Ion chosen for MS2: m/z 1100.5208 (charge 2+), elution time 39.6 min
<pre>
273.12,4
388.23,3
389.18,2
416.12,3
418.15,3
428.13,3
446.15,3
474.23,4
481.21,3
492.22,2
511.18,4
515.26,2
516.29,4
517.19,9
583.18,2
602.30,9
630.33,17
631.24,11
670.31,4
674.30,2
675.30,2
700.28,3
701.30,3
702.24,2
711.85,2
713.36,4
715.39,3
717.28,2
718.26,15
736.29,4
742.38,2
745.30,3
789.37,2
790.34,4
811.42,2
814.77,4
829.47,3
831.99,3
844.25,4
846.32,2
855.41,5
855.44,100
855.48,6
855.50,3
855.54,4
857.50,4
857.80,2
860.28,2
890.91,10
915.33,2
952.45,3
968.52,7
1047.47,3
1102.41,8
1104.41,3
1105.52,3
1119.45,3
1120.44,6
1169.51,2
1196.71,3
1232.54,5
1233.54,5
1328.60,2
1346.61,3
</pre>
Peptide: DTNDANSC[+57.0215]QIIIPQNQVNR 0.99
Modified residues: carbamidomethylation on C8 | Precursor mass error: -3.1 ppm | Bonds covered: 10 of 18 | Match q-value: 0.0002 | Precursor neutral mass: 2199.027 Da | Stretches of unproven order: D1-D4, C8-I10, P13-Q14, V17-R19
What each peak is: y3 388.23 | y4 516.29 | y5 630.33 | y7 855.44 | y8 968.52 | b4 446.15 | b5 517.19 | b6 631.24 | b7 718.26 | b10 1119.45 | b11 1232.54 | b8-H2O 860.28 | b10-NH3 1102.41 | b12-NH3 1328.60 | b11 isotope 1233.54

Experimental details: Digestion enzyme: trypsin. The instrument in this experiment was timsTOF Pro.